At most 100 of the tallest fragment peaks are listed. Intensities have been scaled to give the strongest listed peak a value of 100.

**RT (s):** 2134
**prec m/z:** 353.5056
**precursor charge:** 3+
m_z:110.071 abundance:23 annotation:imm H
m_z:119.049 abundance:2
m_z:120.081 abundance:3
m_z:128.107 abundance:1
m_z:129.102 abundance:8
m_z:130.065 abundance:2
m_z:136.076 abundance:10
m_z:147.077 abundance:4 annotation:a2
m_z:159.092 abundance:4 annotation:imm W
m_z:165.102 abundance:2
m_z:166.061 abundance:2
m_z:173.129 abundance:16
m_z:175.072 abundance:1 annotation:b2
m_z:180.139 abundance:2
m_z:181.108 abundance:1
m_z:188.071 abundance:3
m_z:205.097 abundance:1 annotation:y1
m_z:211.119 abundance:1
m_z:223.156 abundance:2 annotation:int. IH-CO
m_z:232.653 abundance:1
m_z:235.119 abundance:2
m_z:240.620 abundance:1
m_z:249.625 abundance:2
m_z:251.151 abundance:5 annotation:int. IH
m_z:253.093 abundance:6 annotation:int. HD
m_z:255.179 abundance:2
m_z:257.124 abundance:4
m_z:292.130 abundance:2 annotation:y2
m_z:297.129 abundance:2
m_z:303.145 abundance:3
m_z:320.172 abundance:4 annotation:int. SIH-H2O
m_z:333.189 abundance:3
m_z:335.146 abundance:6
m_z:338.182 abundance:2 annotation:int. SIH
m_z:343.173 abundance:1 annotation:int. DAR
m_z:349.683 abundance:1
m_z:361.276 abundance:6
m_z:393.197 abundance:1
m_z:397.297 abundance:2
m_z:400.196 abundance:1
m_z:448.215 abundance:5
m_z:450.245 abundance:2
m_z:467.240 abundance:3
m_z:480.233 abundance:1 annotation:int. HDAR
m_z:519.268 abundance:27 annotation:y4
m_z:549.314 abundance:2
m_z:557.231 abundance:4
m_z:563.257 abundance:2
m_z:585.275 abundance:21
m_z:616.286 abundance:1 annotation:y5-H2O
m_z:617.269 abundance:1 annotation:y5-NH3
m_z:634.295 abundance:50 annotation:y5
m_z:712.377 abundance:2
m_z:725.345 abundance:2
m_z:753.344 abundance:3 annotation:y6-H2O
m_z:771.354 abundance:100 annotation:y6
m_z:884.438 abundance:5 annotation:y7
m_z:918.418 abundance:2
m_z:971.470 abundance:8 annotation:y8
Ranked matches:
  SSIHDARSW | 99%
Chemical formula: C45H67N15O15
Calculated mass: 1057.4941 Da
Precursor mass error: +0.8 ppm
Share of listed intensity explained: 65%
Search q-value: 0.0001
Protein: Serine/threonine-protein kinase 40 (STK40, Q8N2I9)
Taxon: Homo sapiens

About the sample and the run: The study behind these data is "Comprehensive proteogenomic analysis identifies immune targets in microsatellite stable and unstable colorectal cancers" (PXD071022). Organism: Homo sapiens. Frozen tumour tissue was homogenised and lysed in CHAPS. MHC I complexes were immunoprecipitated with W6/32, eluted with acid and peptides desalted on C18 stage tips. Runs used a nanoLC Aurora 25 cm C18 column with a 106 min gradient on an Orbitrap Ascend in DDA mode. The sample: material: primary tumor tissue (colon); clinical group: colorectal adenocarcinoma; extract: HLA class I peptides (W6/32 immunoprecipitation). Protease: none. Instrument used: Orbitrap Ascend.